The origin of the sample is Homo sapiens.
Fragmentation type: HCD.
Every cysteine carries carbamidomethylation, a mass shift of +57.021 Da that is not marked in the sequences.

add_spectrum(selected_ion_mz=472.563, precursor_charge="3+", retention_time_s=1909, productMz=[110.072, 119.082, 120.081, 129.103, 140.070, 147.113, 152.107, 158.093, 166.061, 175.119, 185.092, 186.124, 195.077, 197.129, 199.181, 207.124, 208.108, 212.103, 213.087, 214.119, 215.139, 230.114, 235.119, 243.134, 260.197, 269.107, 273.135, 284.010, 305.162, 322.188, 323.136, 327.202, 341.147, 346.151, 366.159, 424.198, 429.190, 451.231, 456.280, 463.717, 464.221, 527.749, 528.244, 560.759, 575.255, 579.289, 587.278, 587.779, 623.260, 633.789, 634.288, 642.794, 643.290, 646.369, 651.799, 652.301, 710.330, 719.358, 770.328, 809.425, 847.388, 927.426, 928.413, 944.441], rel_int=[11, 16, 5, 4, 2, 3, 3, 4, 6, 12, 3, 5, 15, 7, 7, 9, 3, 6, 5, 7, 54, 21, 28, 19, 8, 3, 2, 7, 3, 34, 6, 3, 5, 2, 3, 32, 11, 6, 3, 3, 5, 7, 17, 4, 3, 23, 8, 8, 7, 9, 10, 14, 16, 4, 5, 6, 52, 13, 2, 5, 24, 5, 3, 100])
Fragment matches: y1 +R (175.119) | y2 +F (322.188) | y3 +E (451.231) | y4 +Q (579.289) | y5 +M (710.330) | y6 +H (847.388) | y6^2 (424.198) | y7 +P (944.441) | y9^2 +TQ (587.278) | y10^2 +E (651.799) | b2 +LE (243.134) | y1-NH3 (158.093) | y2-NH3 (305.162) | y7-H2O^2 (463.717) | y8-H2O^2 (527.749) | y8-NH3^2 (528.244) | y10-H2O^2 (642.794) | y10-NH3^2 (643.290) | a2 (215.139) | internal PH-CO (207.124) | internal TQ-H2O (212.103) | internal TQ (230.114) | internal PH (235.119) | internal HM (269.107) | internal PHM (366.159) | internal PHMQE (623.260) | internal PHMQEF (770.328) | imm(H) (110.072) | imm(F) (120.081) | y9^2 M+1 (587.779) | y10^2 M+1 (652.301)
Sequence: LETQPHMQEFR
P(correct): 99%
Modifications: none
Formula: C61H94N18O19S
Calculated mass: 1414.6663 Da
Matched intensity: 74%
Cleavages seen: 9 of 10
Precursor neutral mass: 1414.667 Da
Order not shown by the fragments: T3-Q4